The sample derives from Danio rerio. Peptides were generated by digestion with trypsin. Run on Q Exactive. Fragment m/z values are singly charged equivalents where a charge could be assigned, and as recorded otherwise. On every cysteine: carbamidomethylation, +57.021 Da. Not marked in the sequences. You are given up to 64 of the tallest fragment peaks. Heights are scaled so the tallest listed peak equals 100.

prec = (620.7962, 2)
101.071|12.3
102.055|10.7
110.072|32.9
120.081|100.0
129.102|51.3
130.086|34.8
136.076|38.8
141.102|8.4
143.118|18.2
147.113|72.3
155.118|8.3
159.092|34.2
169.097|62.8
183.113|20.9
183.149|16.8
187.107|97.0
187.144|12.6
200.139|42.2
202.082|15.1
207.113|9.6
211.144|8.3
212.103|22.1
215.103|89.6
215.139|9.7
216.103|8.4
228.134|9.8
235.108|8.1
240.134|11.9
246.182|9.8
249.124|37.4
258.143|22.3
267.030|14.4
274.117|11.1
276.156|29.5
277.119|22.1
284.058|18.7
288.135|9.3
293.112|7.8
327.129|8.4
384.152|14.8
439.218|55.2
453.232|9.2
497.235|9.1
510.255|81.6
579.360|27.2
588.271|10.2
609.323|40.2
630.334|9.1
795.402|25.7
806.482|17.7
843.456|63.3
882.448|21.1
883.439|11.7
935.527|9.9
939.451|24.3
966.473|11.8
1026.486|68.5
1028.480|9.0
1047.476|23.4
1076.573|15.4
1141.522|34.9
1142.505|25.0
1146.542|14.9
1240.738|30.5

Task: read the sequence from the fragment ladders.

Precursor m/z = 620.7962, charge = 2+, neutral mass = 1239.578 Da.

y ladder from the C-terminus, baseline water + proton = 19.018:
y1 147.113: +128.095 = K
y2 276.156: +129.043 = E
y3 439.218: +163.062 = Y
y4 510.255: +71.037 = A
y5 609.323: +99.068 = V
y6 795.402: +186.079 = W
y8 939.451: +144.049 = possibly G + S (order not shown)
y9 1026.486: +87.035 = S
y10 1141.522: +115.036 = D
The last y ion falls 99.06 short of MH+, which corresponds to V

Partial sequence: VDS[gap 144.049]WVAYEK.

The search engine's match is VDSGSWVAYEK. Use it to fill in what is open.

144.049: GS, 144.053 by calculation
The peptide's calculated mass is 1239.577 Da.

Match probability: 0.99
Fragment matches: a2 = 187.11 | b2 = 215.10 | y4 = 510.26 | y1 = 147.11 | y9 = 1026.49 | y3 = 439.22 | y1-H2O = 129.10 | y5 = 609.32 | imm. Y = 136.08 | y10 = 1141.52 | y1-NH3 = 130.09 | imm. W = 159.09 | y2 = 276.16 | y6 = 795.40 | y8 = 939.45 | y2-H2O = 258.14 | internal SW = 274.12 | imm. E = 102.06 | internal AY-CO = 207.11 | internal AY = 235.11 | internal YE = 293.11